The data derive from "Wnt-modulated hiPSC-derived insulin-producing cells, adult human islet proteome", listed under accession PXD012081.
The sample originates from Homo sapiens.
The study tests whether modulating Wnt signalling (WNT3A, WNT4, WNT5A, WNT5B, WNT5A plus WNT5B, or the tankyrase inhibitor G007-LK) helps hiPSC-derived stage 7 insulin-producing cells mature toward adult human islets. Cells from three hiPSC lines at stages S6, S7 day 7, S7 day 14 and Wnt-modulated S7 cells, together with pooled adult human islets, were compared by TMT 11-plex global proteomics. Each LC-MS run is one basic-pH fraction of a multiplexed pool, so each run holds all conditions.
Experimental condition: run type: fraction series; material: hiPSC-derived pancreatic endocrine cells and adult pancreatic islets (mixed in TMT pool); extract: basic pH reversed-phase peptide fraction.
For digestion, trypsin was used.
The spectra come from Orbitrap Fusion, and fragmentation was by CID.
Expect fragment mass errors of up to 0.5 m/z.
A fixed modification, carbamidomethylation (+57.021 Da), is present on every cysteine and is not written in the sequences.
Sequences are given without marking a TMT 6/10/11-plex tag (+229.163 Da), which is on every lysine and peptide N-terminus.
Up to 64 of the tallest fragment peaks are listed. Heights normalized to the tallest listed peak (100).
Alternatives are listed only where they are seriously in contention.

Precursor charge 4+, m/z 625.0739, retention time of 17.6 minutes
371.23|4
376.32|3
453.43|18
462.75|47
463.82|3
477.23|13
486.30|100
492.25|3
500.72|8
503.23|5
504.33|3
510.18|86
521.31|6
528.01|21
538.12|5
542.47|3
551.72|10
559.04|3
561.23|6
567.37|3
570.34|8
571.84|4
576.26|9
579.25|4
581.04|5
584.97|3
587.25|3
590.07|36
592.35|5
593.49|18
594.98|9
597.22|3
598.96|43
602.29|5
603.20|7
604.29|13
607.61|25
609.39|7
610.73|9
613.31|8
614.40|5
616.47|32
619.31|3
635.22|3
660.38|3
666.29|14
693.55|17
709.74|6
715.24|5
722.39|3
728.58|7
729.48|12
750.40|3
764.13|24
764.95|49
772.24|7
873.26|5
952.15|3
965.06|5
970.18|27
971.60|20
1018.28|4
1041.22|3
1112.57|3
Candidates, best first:
1. GSESPRPNPPHAAPTGSQEPVR - 99%
Modifications: only the fixed ones
Elemental formula: C103[13C]4H170N33[15N]O35
Theoretical neutral mass: 2496.2672 Da
Share of listed intensity explained: 50%
Bond coverage: 11 of 21
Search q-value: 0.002
Protein match: TBC1 domain family member 1 (TBC1D1, Q86TI0)
Neutral mass: 2496.266 Da
Ion assignments:
462.75  b11(3+)
486.30  b12(3+)
503.23  b3
510.18  b13(3+)
528.01  b8(2+)
576.26  b9(2+)
590.07  b4
594.98  b16(3+)
604.29  y17(3+)
693.55  b11(2+)
715.24  y6
722.39  y14(2+)
764.13  b13(2+)
772.24  y7
873.26  y8
970.18  y9
1041.22  y10